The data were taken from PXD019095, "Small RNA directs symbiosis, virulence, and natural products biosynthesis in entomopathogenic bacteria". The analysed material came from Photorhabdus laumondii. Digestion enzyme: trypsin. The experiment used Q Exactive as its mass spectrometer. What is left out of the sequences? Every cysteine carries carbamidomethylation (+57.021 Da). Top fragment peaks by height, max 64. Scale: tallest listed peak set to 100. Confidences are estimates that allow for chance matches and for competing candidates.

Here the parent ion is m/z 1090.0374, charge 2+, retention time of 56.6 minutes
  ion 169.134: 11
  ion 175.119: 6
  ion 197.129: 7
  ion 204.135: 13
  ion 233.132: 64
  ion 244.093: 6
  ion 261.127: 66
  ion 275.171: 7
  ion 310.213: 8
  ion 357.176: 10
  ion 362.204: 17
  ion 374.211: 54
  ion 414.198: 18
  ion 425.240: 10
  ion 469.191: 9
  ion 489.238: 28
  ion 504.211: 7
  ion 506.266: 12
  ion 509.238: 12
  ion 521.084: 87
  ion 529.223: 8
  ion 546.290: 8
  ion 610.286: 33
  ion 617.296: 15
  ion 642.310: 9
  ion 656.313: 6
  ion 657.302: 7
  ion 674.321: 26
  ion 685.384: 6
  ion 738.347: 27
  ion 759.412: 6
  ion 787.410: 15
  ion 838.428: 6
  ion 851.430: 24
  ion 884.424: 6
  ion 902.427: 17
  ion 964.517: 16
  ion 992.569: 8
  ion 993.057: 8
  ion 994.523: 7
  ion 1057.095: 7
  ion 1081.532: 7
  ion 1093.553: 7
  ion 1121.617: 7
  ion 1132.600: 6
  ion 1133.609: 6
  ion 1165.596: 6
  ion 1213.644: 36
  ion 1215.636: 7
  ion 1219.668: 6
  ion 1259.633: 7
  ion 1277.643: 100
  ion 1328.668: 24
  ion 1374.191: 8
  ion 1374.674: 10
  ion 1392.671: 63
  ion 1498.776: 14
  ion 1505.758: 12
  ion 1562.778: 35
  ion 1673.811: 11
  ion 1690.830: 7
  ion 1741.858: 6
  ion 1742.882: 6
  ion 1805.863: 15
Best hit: M(+15.99)ILDQGIDPSELLQTM(+15.99)SAGK
Match probability: 99%
Elemental formula: C91H155N23O34S2
Calculated mass: 2178.0548 Da
Bonds covered: 16 of 19
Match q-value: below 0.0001
Source protein: DNA-binding protein (GPY51_17440, A0A6L9JMI1)
Protein's organism: Photorhabdus laumondii
Measured neutral mass: 2178.060 Da
Residues the ladder does not order: M1-I2, P9-S10, G19-K20
Peak assignments:
197.129,b2-CH4SO
204.135,y2
233.132,a2
244.093,int(DQ)
261.127,b2
275.171,y3
310.213,b3-CH4SO
357.176,int(LDQ)
362.204,y4
374.211,b3
414.198,int(LDQG)
425.240,b4-CH4SO
489.238,b4
509.238,y5
546.290,y6-CH4SO
610.286,y6
617.296,b5
656.313,b6-H2O
674.321,b6
738.347,y7
759.412,a7
787.410,b7
838.428,b8-CH4SO
851.430,y8
884.424,b8-H2O
902.427,b8
964.517,y9
1081.532,prec-NH3(2+)
1093.553,y10
1213.644,y12-CH4SO
1259.633,y12-H2O
1277.643,y12
1328.668,y13-CH4SO
1374.674,y13-H2O
1392.671,y13
1498.776,y15-CH4SO
1505.758,y14
1562.778,y15
1673.811,y16-NH3
1690.830,y16
1741.858,y17-CH4SO
1742.882,y17-CH4SO iso1
1805.863,y17